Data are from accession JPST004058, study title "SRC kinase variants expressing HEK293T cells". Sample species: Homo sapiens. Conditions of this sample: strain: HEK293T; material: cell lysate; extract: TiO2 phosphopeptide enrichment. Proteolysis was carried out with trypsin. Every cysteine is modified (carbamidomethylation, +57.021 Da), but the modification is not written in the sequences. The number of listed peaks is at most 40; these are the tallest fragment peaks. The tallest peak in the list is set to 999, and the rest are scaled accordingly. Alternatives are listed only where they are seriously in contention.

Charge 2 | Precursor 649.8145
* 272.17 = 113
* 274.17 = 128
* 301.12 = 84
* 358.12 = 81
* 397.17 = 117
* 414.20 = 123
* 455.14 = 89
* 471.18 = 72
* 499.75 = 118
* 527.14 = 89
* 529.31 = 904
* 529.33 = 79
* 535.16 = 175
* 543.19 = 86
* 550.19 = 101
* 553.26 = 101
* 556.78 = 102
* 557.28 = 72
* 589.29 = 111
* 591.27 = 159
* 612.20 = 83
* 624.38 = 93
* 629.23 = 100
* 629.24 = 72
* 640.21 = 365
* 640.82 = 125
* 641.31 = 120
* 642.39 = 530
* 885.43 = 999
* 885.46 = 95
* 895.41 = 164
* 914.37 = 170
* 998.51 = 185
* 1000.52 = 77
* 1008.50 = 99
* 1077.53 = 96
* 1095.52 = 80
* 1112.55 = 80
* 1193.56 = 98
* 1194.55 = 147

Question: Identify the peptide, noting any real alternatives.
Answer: DANLY[+79.9663]ISGLPR 0.99

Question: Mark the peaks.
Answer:
y2	272.17
b3	301.12
b4-NH3	397.17
b4	414.20
y8^2+	499.75
y5	529.31
y9^2+	556.78
y6-H2O	624.38
b5-NH3	640.21
precursor-NH3^2+	641.31
y6	642.39
y7	885.43
b8	914.37
y8	998.51
y9-NH3	1095.52
y9	1112.55

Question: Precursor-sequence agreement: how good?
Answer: m/z calculated: 649.8107. Resulting error: +5.9 ppm.